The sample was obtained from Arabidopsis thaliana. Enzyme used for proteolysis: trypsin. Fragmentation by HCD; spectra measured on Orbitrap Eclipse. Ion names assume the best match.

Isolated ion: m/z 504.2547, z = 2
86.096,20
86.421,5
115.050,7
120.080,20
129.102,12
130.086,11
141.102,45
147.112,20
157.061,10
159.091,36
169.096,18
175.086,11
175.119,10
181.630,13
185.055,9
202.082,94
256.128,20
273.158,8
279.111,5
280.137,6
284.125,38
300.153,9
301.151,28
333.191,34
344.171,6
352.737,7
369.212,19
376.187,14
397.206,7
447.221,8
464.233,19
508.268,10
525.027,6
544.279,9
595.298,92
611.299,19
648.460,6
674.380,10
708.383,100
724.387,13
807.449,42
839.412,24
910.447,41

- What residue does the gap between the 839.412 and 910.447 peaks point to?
  Peak-to-peak difference 71.035; matches alanine (A), residue mass 71.037.

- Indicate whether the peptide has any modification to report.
  No, there is none to report.

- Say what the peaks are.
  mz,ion
147.112,y1
333.191,y2
464.233,y3
611.299,y4
724.387,y5
839.412,y6
910.447,y7
169.096,b2
284.125,b3
397.206,b4
544.279,b5
129.102,y1-H2O
130.086,y1-NH3
447.221,y7-NH3++
141.102,a2
256.128,a3
369.212,a4
300.153,ADI internal
376.187,DIF internal
86.096,immonium L/I
120.080,immonium F
159.091,immonium W

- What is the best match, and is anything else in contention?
  1. PADIFMWK (99%)